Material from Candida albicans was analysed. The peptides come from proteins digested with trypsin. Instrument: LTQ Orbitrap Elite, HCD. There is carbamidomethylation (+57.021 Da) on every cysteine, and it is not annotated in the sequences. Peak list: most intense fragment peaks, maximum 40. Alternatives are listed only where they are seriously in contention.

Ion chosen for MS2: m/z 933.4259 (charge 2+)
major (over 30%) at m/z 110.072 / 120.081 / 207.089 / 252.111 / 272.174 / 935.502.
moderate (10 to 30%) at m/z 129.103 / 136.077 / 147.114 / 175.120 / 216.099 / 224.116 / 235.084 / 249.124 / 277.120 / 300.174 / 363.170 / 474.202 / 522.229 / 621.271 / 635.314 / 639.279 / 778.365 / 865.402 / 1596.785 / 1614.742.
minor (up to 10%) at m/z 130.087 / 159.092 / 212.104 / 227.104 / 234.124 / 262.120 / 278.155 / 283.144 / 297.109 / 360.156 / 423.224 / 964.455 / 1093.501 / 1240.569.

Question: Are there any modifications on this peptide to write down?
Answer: No reportable modification.

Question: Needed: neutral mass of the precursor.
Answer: That works out to 1864.837 Da: (m/z − 1.00728) × 2.

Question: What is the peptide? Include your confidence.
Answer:
1) HNPNYFEVSPEEFEK	0.99

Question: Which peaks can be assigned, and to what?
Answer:
110.072,immonium H
120.081,immonium F
129.103,y1-H2O
130.087,y1-NH3
136.077,immonium Y
147.114,y1
212.104,internal-NP
224.116,a2
227.104,internal-PE
235.084,b2-NH3
249.124,internal-FE-CO
252.111,b2
277.120,internal-FE
423.224,y3
778.365,y6
865.402,y7
964.455,y8
1093.501,y9
1240.569,y10
1614.742,y13

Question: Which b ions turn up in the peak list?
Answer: b2.

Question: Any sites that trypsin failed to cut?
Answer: No.

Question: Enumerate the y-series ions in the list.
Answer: y1, y3, y6, y7, y8, y9, y10 and y13.

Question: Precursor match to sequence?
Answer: theoretical_mz=933.4207; error=+5.6 ppm.